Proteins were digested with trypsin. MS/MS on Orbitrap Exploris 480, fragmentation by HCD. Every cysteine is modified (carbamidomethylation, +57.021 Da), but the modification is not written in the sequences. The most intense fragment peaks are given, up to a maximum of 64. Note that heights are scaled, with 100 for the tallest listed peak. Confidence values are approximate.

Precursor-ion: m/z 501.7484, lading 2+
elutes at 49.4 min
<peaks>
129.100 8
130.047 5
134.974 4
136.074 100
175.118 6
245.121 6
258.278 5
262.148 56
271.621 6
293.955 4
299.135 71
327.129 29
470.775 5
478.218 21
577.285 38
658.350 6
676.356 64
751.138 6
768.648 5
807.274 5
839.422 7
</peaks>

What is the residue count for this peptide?
The peptide has 8 residues.

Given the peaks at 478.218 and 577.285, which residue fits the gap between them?
The match is valine (V): gap 99.067, residue mass 99.068.

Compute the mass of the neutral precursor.
The expression (m/z − 1.00728) × 2 evaluates to 1001.482 Da.

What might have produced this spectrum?
YYVVTDSR, probability 99%

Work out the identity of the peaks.
Y immonium 136.074
y1 175.118
y2-17 245.121
y2 262.148
a2 299.135
b2 327.129
y4 478.218
y5 577.285
y6-18 658.350
y6 676.356
y7 839.422

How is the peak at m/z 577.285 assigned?
Ion y5 is the peak at m/z 577.285: the last 5 residues (VTDSR), charge 1+.